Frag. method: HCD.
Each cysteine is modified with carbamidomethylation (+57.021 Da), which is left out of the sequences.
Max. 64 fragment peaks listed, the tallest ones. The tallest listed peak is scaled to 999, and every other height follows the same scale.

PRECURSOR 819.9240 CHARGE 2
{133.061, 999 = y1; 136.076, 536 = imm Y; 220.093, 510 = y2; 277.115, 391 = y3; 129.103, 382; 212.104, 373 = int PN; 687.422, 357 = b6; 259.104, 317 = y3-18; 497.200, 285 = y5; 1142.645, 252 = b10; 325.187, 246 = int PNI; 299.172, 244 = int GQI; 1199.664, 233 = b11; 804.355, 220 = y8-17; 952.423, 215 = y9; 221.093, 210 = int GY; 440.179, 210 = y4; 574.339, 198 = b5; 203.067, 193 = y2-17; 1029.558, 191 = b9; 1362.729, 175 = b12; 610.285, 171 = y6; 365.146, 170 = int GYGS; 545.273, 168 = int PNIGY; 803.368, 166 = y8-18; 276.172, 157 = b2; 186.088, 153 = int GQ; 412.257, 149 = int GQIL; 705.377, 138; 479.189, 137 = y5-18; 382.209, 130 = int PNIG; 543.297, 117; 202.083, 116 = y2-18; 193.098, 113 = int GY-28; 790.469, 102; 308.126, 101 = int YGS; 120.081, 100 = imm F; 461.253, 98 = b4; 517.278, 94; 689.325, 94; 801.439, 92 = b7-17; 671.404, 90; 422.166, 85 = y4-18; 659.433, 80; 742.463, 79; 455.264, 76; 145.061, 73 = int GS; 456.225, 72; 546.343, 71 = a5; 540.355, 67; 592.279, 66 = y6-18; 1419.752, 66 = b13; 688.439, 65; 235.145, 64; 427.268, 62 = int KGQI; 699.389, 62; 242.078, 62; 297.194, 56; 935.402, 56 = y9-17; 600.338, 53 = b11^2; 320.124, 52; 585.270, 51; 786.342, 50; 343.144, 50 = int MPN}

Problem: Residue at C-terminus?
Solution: Asparagine, written N.

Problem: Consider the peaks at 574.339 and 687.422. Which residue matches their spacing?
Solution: Gap 113.083: leucine or isoleucine (L/I), residue mass 113.084.

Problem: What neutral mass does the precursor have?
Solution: Multiplying (m/z − 1.00728) by 2 gives a neutral mass of 1637.833 Da.

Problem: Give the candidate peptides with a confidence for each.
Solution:
1) FKGQILMPNIGYGSN - 0.99

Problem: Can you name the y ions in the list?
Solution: y1, y2, y3, y4, y5, y6 and y9.

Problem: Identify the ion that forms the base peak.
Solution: The ion y1 gives the peak at m/z 133.061; it corresponds to the last residue (N), charge 1+.